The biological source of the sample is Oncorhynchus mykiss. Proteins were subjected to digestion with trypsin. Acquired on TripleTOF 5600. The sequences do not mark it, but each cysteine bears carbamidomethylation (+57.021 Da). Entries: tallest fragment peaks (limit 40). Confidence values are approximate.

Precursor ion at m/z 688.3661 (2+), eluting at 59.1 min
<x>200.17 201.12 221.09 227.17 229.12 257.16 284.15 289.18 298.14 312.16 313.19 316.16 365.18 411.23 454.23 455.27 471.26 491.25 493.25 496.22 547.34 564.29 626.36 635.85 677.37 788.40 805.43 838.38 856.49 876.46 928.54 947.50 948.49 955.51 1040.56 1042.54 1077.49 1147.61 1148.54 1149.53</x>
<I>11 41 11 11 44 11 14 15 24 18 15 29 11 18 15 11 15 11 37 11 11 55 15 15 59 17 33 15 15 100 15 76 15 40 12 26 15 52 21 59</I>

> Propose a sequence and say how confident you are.
VESLAAQLASMQK - high, 99%

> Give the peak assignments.
493.25 = y4, 564.29 = y5, 677.37 = y6, 805.43 = y7, 876.46 = y8, 947.50 = y9, 1147.61 = y11, 229.12 = b2, 316.16 = b3, 257.16 = y2-H2O, 788.40 = y7-NH3, 298.14 = b3-H2O, 411.23 = b4-H2O, 201.12 = a2, 313.19 = internal-AQL

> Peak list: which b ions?
b2 and b3.

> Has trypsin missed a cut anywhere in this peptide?
No missed sites.

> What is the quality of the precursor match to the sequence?
Computed m/z 688.3661, giving 0.0 ppm error.

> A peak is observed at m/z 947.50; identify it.
At m/z 947.50: y9, corresponding to the last 9 residues (AAQLASMQK), charge 1+.